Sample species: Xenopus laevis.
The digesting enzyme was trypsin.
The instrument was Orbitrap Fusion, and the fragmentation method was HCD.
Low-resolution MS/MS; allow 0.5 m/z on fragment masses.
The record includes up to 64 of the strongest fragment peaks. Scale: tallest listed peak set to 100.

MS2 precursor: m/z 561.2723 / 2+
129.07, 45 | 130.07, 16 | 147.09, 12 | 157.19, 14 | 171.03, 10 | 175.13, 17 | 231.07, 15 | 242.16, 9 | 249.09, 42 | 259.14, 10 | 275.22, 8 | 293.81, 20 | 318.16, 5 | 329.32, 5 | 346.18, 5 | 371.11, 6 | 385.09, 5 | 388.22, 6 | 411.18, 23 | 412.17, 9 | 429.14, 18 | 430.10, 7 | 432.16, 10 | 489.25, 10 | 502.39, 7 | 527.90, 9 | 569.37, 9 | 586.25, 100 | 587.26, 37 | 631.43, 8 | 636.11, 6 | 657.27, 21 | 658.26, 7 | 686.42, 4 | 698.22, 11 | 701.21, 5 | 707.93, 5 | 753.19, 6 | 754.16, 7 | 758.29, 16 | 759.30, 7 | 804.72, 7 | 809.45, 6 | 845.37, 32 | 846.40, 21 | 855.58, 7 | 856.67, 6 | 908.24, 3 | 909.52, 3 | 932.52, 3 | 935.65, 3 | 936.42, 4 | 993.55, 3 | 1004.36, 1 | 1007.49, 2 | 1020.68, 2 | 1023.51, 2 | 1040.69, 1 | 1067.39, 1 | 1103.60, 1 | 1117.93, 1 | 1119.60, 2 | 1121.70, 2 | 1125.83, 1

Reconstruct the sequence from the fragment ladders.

The neutral mass of the precursor (m/z 561.2723, 2+) is 1120.530 Da.

y ladder (C-terminus first), start = water + proton (19.018):
y1 175.13: +156.11 = R
y3 432.16: +257.03 = tentatively A + W, or E + K/Q, or R + T, order unknown
y4 489.25: +57.09 = G
y5 586.25: +97.00 = P
y6 657.27: +71.02 = A
y7 758.29: +101.02 = T
y8 845.37: +87.08 = S
Mass difference, last y ion to MH+: 276.17 = tentatively E + F, or E + M(+15.99), or L/I + Y, order unknown

So far the sequence reads {276.17}STAPG{257.03}R, with masses in place of the unread parts.

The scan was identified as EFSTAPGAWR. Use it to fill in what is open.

EF weighs 276.111, for the gap of 276.17.
AW weighs 257.116, for the gap of 257.03.
Its calculated mass is 1120.530 Da, and the precursor gives 1120.530.

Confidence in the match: 99%
Peaks accounted for:
586.25 y5+
249.09 a2+
587.26 y5+ isotope
845.37 y8+
846.40 y8+ isotope
657.27 y6+
293.81 y5++
175.13 y1+
758.29 y7+
489.25 y4+
259.14 b2-H2O+
432.16 y3+
658.26 y6+ isotope
759.30 y7+ isotope
346.18 b3-H2O+
329.32 y6++